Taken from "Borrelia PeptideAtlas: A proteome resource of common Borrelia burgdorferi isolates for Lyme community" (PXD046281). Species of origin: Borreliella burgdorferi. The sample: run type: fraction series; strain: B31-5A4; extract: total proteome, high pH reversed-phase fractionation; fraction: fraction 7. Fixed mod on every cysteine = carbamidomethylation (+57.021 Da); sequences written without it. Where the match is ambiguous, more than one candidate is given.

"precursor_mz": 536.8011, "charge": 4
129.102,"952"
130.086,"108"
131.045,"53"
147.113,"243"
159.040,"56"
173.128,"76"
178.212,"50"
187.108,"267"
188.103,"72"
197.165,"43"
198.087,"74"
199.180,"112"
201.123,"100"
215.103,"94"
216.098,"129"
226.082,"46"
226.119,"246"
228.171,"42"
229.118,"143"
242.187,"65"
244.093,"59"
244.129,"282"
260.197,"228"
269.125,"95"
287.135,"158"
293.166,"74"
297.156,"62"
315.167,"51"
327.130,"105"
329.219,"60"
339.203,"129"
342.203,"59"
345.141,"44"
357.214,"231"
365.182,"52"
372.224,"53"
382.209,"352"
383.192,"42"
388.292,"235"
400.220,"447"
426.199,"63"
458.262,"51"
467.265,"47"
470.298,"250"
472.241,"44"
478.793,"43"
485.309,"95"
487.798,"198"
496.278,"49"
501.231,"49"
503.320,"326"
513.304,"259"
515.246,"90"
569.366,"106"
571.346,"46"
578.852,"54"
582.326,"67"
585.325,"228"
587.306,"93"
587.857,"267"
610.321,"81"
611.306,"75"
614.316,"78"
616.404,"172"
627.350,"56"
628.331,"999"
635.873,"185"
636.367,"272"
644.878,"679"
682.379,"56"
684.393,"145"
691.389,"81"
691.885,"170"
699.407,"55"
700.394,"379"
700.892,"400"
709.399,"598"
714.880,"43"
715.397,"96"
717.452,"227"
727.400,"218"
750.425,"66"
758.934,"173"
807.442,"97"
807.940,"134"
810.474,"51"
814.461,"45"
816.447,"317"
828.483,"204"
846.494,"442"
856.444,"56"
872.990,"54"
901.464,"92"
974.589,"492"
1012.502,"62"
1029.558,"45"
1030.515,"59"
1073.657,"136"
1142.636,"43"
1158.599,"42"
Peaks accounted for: -
Candidate peptides: no reliable match
Neutral mass: 2143.175 Da